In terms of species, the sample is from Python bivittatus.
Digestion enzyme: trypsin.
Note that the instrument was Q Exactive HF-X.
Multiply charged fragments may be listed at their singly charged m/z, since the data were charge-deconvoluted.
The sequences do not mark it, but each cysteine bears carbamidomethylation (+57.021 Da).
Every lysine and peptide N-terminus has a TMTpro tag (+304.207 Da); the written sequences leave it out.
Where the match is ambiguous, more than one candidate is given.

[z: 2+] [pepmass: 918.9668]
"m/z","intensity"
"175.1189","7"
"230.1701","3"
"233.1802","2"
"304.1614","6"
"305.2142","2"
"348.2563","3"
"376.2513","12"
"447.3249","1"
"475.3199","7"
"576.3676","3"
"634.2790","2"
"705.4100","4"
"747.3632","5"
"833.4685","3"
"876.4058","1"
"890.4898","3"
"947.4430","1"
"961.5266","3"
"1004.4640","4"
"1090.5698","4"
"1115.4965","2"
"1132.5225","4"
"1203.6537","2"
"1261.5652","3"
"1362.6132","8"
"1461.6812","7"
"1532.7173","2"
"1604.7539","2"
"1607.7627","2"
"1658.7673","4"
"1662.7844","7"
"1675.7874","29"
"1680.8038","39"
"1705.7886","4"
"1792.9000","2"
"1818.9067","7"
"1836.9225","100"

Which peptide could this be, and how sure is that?
1. AVTEQGAELSNEER (0.99)

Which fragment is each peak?
175.12: y1 | 304.16: y2 | 305.21: whole tag | 348.26: a1 | 376.25: b1 | 447.32: a2 | 475.32: b2 | 576.37: b3 | 634.28: y5 | 705.41: b4 | 747.36: y6 | 833.47: b5 | 876.41: y7 | 890.49: b6 | 947.44: y8 | 961.53: b7 | 1004.46: y9 | 1090.57: b8 | 1115.50: y10-NH3 | 1132.52: y10 | 1203.65: b9 | 1261.57: y11 | 1362.61: y12 | 1461.68: y13 | 1836.92: precursor

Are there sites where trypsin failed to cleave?
Zero missed sites.

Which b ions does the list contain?
b1, b2, b3, b4, b5, b6, b7, b8 and b9.

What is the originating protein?
14-3-3 protein theta (YWHAQ, A0A9F2R7T5), residues 28 to 41.

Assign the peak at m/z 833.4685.
m/z 833.4685 = b5; the first 5 residues (AVTEQ), charge 1+.